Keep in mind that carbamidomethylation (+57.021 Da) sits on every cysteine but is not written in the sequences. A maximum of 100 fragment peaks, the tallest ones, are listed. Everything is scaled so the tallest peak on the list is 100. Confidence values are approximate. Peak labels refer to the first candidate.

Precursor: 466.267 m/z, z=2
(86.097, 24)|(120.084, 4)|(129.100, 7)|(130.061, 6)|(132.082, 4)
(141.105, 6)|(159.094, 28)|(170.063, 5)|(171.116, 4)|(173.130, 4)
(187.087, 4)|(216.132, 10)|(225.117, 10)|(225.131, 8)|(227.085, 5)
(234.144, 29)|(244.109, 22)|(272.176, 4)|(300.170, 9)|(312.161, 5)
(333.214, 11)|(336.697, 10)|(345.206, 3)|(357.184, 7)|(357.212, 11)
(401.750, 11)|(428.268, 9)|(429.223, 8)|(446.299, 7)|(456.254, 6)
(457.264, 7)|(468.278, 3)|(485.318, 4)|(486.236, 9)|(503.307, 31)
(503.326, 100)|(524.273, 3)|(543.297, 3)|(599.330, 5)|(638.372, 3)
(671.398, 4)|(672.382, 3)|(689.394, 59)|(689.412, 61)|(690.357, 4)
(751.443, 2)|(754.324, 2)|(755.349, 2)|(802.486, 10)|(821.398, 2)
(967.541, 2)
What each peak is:
ion	m/z
imm(L/I)	86.097
imm(W)	159.094
y2-H2O+	216.132
y2+	234.144
internal WG	244.109
internal LW-CO	272.176
internal LW	300.170
y3+	333.214
y6++	345.206
internal GLVS	357.212
y7++	401.750
y4+	446.299
precursor-H2O++	457.264
y5-H2O+	485.318
b4+	486.236
y5+	503.326
b5+	599.330
y6-H2O+	671.398
y6-NH3+	672.382
y6+	689.394
y7+	802.486
Peptide: (ac)-SLWGLVSK [confident]
Calculated mass: 930.5175 Da; Bond coverage: 6 of 7; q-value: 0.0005; Organism: Homo sapiens; Observed mass: 930.519 Da; Order not fixed by the main ion series: S7-K8

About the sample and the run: The biological source of the sample is Homo sapiens. Human dermal fibroblast proteome digested, analysed without prefractionation on a two-meter-long monolithic silica C18 capillary column coupled to a TripleTOF 5600; searched with ProteinPilot, X!Tandem and Comet at 1% FDR. The enzyme used for digestion was trypsin. What were the spectra measured on? TripleTOF 5600.